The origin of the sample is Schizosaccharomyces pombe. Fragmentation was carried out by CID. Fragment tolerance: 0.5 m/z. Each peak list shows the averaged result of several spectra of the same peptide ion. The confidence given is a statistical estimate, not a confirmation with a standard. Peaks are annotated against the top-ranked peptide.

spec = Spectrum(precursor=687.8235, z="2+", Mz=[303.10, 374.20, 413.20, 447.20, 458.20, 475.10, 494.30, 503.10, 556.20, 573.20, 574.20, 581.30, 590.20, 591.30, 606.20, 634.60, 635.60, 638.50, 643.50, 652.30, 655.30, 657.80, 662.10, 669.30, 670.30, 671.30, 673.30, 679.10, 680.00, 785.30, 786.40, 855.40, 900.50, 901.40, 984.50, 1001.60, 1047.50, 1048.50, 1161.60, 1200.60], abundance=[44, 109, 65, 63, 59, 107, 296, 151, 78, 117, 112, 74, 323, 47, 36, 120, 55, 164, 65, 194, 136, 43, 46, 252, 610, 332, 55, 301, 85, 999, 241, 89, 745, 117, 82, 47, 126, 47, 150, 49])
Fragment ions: 303.10 = y2 +QR; 374.20 = y3 +A; 503.10 = y4 +E; 785.30 = y7 +PNA; 900.50 = y8 +D; 1047.50 = y9 +F; 1161.60 = y10 +N; 581.30 = y10++; 638.50 = y11++ +N; 475.10 = b4; 590.20 = b5 +D; 1001.60 = b9; 1200.60 = b11 +AQ; 556.20 = y5-H2O; 458.20 = b4-NH3; 573.20 = b5-NH3; 669.30 = b6-H2O; 855.40 = b8-NH3; 984.50 = b9-NH3; 447.20 = a4; 670.30 = b6-NH3 or y6-H2O; 679.10 = precursor-H2O++; 591.30 = b5 isotope; 786.40 = y7 isotope; 901.40 = y8 isotope; 1048.50 = y9 isotope
Best candidate: VNNFDPNAEAQR (confident)
Mods: none; Calculated monoisotopic mass: 1373.6324 Da; Share of listed intensity explained: 76%; Source protein: Lysine-specific histone demethylase 2 (lsd2, Q10135); Position in protein: 1065-1076; Taxon: Schizosaccharomyces pombe; Order taken from the database: P6-A8